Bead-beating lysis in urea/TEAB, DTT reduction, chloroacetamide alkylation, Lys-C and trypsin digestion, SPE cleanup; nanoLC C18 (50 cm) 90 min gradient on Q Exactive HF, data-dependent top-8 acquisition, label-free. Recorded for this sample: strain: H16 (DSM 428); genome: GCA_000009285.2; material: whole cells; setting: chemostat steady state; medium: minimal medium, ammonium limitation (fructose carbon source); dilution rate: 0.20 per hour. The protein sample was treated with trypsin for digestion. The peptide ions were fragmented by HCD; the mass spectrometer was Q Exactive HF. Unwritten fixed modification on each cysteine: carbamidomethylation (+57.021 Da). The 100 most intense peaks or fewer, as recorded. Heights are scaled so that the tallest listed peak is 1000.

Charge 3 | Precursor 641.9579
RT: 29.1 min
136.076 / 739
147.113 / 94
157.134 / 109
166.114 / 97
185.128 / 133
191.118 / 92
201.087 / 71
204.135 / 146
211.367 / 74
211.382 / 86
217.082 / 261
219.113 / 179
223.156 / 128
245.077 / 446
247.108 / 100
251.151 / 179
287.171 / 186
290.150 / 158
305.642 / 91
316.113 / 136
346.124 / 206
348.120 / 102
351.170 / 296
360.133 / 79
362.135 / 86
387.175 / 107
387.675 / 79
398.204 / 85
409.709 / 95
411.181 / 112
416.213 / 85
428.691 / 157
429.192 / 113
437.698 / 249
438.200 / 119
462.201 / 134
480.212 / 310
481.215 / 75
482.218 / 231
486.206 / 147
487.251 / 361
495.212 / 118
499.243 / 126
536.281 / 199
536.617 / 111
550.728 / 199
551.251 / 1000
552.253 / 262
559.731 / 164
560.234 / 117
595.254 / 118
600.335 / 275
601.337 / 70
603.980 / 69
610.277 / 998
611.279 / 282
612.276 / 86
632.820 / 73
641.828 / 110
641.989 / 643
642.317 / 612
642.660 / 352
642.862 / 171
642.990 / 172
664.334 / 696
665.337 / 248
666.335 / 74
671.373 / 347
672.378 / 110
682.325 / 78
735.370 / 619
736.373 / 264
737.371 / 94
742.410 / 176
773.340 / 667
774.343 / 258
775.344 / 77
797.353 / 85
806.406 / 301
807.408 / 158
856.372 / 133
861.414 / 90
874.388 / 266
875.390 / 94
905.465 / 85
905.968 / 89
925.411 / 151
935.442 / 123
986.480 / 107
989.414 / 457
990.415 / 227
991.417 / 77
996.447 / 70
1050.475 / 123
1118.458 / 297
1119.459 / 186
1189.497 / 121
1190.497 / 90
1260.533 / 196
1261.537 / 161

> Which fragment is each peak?
551.25 y5 | 610.28 b5 | 136.08 immonium Y | 664.33 y6 | 773.34 b6 | 735.37 y7 | 989.41 b8 | 245.08 DE internal | 487.25 y5-CH4SO | 671.37 y7-CH4SO | 480.21 y4 | 806.41 y8 | 1118.46 b9 | 351.17 y3 | 611.28 b5 isotope | 600.34 y6-CH4SO | 874.39 b7 | 736.37 y7 isotope | 552.25 y5 isotope | 217.08 TD internal | 774.34 b6 isotope | 437.70 b7++ | 665.34 y6 isotope | 482.22 b4 | 990.42 b8 isotope | 346.12 TDE internal | 550.73 b9-H2O++ | 1260.53 b11 | 287.17 y3-CH4SO | 1119.46 b9 isotope | 251.15 b2 | 742.41 y8-CH4SO | 559.73 b9++ | 1261.54 b11 isotope | 807.41 y8 isotope | 428.69 b7-H2O++ | 486.21 b8-H2O++ | 204.14 y2 | 316.11 DEA internal | 462.20 y4-H2O | 856.37 b7-H2O | 185.13 AL internal | 223.16 a2 | 1050.48 y10 | 935.44 y9 | 1189.50 b10 | 438.20 b7++ isotope | 495.21 b8++ | 595.25 b10++ | 560.23 b9++ isotope | 429.19 b7-H2O++ isotope | 411.18 b3 | 672.38 y7-CH4SO isotope | 157.13 AL-CO internal | 986.48 y10-CH4SO | 387.18 b6++ | 348.12 AEM[Oxidation] internal | 147.11 y1 | 737.37 y7 2nd isotope | 875.39 b7 isotope | 305.64 b5++ | 1190.50 b10 isotope | 416.21 y4-CH4SO | 387.68 b6++ isotope | 360.13 CAQ internal | 991.42 b8 2nd isotope | 775.34 b6 2nd isotope | 481.22 y4 isotope | 666.34 y6 2nd isotope | 201.09 EA internal | 601.34 y6-CH4SO isotope

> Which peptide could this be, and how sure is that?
{"HICAQYTDEAALAEM[Oxidation]GK": "very strong"}

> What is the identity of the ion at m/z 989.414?
mz=989.414; ion=b8; description=the first 8 residues (HICAQYTD), charge 1+